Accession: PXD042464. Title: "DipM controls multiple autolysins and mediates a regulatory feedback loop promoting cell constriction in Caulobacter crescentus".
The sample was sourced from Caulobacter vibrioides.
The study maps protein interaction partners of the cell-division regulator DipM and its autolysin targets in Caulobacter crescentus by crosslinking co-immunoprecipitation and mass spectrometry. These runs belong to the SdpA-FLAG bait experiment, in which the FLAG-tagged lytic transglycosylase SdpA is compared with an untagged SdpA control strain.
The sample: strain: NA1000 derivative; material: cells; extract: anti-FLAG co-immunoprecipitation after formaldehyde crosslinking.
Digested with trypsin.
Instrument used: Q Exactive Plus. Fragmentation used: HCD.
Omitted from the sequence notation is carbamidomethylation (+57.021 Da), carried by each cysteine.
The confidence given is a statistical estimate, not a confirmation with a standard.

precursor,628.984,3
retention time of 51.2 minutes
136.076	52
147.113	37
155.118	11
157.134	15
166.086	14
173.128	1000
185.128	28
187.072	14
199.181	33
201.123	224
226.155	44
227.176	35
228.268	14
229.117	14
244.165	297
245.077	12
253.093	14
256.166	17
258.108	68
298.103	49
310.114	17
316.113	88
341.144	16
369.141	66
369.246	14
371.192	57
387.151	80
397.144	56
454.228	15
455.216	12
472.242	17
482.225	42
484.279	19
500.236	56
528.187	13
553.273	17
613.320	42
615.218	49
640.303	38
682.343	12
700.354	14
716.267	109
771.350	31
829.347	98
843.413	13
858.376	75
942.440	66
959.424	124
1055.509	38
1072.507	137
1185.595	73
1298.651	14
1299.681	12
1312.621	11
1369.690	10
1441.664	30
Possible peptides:
1) TVEDAALLLTSMSGHDPK, 99%
Modified residues: none
Formula: C80H133N21O29S
Theoretical neutral mass: 1883.9299 Da
Explained intensity: 76%
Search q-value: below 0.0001
Observed mass: 1883.930 Da
Identified fragments: 147.113 = y1, 157.134 = internal AL-CO, 173.128 = a2, 185.128 = internal AL, 187.072 = internal DA, 199.181 = internal LL-CO, 201.123 = b2, 226.155 = y2-H2O, 227.176 = internal LL, 229.117 = internal VE, 244.165 = y2, 245.077 = internal ED, 253.093 = internal HD, 256.166 = internal AAL, 258.108 = internal DAA, 298.103 = internal EDA-H2O, 310.114 = internal GHD, 316.113 = internal EDA, 369.246 = internal AALL, 371.192 = internal DAAL, 387.151 = internal EDAA, 397.144 = internal SGHD, 553.273 = y5, 640.303 = y6, 682.343 = b7-H2O, 700.354 = b7, 771.350 = y7, 858.376 = y8, 959.424 = y9, 1072.507 = y10, 1185.595 = y11